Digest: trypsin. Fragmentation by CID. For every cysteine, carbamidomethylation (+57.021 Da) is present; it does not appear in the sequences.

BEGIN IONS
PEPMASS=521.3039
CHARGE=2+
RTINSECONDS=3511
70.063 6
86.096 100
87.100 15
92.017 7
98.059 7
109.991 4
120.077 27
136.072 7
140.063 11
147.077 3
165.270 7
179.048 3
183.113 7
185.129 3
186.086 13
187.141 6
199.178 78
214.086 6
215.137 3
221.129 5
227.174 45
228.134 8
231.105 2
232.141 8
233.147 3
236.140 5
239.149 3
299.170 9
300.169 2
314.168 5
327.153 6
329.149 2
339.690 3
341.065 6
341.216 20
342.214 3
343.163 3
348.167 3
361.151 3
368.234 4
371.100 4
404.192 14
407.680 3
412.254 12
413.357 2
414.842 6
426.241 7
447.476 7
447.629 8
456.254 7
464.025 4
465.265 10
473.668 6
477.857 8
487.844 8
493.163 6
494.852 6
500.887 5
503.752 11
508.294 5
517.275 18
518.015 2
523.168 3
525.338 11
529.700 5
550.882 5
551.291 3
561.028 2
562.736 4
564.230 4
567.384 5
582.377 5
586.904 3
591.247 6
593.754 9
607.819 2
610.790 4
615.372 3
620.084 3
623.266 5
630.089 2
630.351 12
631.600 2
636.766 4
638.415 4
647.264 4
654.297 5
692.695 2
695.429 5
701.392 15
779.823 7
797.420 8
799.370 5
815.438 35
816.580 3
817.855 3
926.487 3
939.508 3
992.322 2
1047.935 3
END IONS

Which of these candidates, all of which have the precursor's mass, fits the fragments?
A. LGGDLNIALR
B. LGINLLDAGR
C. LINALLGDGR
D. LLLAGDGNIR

C, peptide LINALLGDGR. The b and y ion matches total 3 for A, 1 for B, 11 for C and 2 for D.

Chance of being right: 90%
What each peak is:
imm(L/I) 86.096
imm(L/I) iso1 87.100
internal-AL 185.129
internal-NA 186.086
a2 199.178
b2 227.174
internal-IN 228.134
y2 232.141
internal-INA 299.170
b3 341.216
internal-LGDG 343.163
y4 404.192
b4 412.254
y9-17^2+ 456.254
y5 517.275
b5 525.338
y6 630.351
b6 638.415
y7 701.392
y8-18 797.420
y8 815.438